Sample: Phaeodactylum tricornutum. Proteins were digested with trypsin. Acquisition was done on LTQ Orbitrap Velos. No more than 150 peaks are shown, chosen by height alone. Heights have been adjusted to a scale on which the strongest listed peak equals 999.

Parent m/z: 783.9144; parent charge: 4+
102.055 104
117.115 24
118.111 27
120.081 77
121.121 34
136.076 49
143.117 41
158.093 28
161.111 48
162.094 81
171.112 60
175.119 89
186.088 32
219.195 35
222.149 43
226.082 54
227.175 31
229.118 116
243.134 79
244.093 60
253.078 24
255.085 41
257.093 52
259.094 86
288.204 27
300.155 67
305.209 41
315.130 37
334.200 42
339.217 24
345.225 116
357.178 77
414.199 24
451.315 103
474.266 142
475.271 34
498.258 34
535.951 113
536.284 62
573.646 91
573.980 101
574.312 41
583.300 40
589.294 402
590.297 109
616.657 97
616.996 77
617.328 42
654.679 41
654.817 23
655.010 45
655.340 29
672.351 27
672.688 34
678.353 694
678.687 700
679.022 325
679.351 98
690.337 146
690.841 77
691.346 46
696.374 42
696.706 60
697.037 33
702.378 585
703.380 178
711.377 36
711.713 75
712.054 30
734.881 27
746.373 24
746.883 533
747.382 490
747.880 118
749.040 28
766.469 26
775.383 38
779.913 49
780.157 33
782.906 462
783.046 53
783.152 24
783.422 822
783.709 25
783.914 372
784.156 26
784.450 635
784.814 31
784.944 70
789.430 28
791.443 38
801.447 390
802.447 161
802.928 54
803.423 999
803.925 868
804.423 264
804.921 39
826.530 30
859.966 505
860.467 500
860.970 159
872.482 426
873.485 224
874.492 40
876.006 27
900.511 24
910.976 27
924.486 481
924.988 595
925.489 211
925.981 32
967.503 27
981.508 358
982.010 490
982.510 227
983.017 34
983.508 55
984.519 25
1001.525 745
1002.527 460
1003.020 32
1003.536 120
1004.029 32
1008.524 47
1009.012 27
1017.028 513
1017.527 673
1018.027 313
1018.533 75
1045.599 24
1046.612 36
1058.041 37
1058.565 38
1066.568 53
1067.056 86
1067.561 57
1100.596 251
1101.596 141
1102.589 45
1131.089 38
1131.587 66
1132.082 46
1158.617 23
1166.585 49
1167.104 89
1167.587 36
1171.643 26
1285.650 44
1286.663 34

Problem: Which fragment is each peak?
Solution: 175.119 y1 +R, 288.204 y2 +L, 345.225 y3 +G, 474.266 y4 +Q(deam), 589.294 y5 +D, 702.378 y6 +L, 801.447 y7 +V, 872.482 y8 +A, 1001.525 y9 +E, 1100.596 y10 +V, 1171.643 y11 +A, 583.300 b2 +(itraq8)-YD, 967.503 b5 +LDR, 654.817 b8++ +PDE, 690.337 b9++ +A, 746.883 b10++ +L, 803.423 b11++ +L, 859.966 b12++ +L, 924.486 b13++ +E, 981.508 b14++ +N, 1017.028 b15++ +A, 1066.568 b16++ +V, 1131.089 b17++ +E, 158.093 y1-NH3, 1008.524 b15-NH3++, 1058.041 b16-NH3++, 783.914 precursor++++, 143.117 internal AV-CO, 171.112 internal AV, 186.088 internal NA, 226.082 internal EN-H2O, 227.175 internal LL, 229.118 internal DL, 243.134 internal LE, 244.093 internal EN, 300.155 internal AVE, 315.130 internal ENA, 357.178 internal LEN, 414.199 internal ENAV, 102.055 E immonium, 136.076 Y immonium, 117.115 reporter, 118.111 reporter, 121.121 reporter, 475.271 y4 M+1, 590.297 y5 M+1, 690.841 b9++ M+1, 691.346 b9++ M+2, 703.380 y6 M+1, 747.382 b10++ M+1, 747.880 b10++ M+2, 802.447 y7 M+1, 803.925 b11++ M+1, 804.423 b11++ M+2, 804.921 b11++ M+3, 860.467 b12++ M+1, 860.970 b12++ M+2, 873.485 y8 M+1, 874.492 y8 M+2, 924.988 b13++ M+1, 925.489 b13++ M+2, 982.010 b14++ M+1, 982.510 b14++ M+2, 983.017 b14++ M+3, 1002.527 y9 M+1, 1003.536 y9 M+2, 1017.527 b15++ M+1, 1018.027 b15++ M+2, 1018.533 b15++ M+3, 1101.596 y10 M+1, 1131.587 b17++ M+1, 1132.082 b17++ M+2

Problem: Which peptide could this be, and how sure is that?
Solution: (itraq8)-YDLDRPDEALLLENAVEAVLDQ(deam)GLR (confidence 99%)

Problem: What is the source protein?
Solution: 3-isopropylmalate dehydrogenase (IPMDH, B7G1X8), residues 352 to 376.

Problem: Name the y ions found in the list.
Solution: y1, y2, y3, y4, y5, y6, y7, y8, y9, y10 and y11.

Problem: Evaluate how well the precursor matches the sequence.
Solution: Compared with the calculated m/z (783.9146), the error amounts to -0.3 ppm.